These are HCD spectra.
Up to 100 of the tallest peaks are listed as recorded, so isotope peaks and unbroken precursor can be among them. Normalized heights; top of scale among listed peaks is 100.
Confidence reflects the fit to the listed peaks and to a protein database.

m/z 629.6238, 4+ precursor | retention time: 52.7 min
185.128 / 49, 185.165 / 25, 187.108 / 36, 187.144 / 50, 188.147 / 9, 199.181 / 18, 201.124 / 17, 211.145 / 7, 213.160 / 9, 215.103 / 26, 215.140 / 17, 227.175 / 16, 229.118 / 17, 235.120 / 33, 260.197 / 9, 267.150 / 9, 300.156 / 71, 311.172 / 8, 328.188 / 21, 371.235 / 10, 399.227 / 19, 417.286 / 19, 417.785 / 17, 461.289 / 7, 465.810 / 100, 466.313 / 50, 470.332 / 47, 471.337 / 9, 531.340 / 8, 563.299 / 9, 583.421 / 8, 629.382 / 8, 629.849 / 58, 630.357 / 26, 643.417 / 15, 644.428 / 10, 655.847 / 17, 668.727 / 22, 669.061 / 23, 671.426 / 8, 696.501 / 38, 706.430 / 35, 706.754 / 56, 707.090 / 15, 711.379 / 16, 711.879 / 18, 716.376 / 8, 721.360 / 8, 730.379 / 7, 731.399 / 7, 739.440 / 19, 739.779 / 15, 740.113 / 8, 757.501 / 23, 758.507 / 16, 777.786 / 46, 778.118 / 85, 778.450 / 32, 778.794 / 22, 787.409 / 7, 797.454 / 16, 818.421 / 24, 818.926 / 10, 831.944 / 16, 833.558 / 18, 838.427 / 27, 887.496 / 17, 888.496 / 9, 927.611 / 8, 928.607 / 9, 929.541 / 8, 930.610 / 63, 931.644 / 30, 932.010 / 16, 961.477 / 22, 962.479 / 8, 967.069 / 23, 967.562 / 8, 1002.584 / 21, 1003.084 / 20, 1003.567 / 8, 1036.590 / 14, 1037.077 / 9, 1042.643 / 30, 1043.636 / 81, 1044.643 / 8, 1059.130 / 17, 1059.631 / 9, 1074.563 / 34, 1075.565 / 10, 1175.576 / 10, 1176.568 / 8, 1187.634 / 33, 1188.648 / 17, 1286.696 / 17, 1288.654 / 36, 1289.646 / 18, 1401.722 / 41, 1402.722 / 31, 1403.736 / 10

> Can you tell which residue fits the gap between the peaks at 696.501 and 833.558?
Measured gap 137.057 versus residue mass 137.059: a match to histidine (H).

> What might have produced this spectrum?
ALDVLANVYRDELLPHILPLLK
Match confidence: 0.99

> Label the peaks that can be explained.
| m/z | ion |
|---|---|
| 185.128 | b2 |
| 187.144 | y3^2 |
| 260.197 | y2 |
| 300.156 | b3 |
| 328.188 | int(LDV) |
| 399.227 | b4 |
| 417.286 | y7^2 |
| 417.785 | y7^2 13C |
| 461.289 | int(LLPH) |
| 465.810 | y8^2 |
| 466.313 | y8^2 13C |
| 470.332 | y4 |
| 471.337 | y4 13C |
| 583.421 | y5 |
| 643.417 | y11^2 |
| 668.727 | y17^3 |
| 669.061 | y17^3 13C |
| 671.426 | int(PHILPL) |
| 696.501 | y6 |
| 706.430 | y18^3 |
| 739.440 | y19^3 |
| 739.779 | y19^3 13C |
| 740.113 | y19^3 13C2 |
| 777.786 | y20^3 |
| 778.118 | y20^3 13C |
| 778.450 | y20^3 13C2 |
| 833.558 | y7 |
| 930.610 | y8 |
| 967.069 | y16^2 |
| 967.562 | y16^2 13C |
| 1002.584 | y17^2 |
| 1003.084 | y17^2 13C |
| 1059.130 | y18^2 |
| 1059.631 | y18^2 13C |

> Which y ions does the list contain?
y2, y3, y4, y5, y6, y7, y8, y11, y16, y17, y18, y19 and y20.